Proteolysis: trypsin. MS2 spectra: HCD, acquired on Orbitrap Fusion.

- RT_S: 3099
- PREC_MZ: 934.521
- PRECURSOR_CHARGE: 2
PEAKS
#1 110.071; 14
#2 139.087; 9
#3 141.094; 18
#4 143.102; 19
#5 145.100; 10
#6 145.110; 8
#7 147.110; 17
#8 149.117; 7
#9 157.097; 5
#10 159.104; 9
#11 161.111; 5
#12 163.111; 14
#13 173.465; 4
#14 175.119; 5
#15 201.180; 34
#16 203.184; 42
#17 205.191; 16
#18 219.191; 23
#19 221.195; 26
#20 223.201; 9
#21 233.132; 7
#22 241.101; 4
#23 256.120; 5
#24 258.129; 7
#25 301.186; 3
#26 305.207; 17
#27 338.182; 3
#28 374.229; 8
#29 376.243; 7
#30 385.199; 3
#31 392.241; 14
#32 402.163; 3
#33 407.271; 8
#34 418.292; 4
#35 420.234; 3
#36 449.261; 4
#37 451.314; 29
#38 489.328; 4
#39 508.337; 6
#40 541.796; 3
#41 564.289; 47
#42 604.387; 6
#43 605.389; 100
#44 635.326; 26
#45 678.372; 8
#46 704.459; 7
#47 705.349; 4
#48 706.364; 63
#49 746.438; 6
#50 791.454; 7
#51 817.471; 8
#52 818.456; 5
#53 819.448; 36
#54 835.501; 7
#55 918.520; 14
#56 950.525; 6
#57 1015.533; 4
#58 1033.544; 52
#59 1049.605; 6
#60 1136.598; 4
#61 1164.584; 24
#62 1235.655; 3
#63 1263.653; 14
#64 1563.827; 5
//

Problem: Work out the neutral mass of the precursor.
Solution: M = (m/z − 1.00728) × 2 = 1867.027 Da.

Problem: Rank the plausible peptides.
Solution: [iTRAQ8plex]-SGDAAIVDMVPGK[iTRAQ8plex] [high, 99%]

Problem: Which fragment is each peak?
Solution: {"451.314": "y1+", "508.337": "y2+", "605.389": "y3+", "704.459": "y4+", "835.501": "y5+", "950.525": "y6+", "1049.605": "y7+", "392.241": "b1+", "449.261": "b2+", "564.289": "b3+", "635.326": "b4+", "706.364": "b5+", "819.448": "b6+", "918.520": "b7+", "1033.544": "b8+", "1164.584": "b9+", "1263.653": "b10+", "1015.533": "b8-H2O+", "678.372": "a5+", "791.454": "a6+", "1235.655": "a10+"}

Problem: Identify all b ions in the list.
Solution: b1, b2, b3, b4, b5, b6, b7, b8, b9 and b10.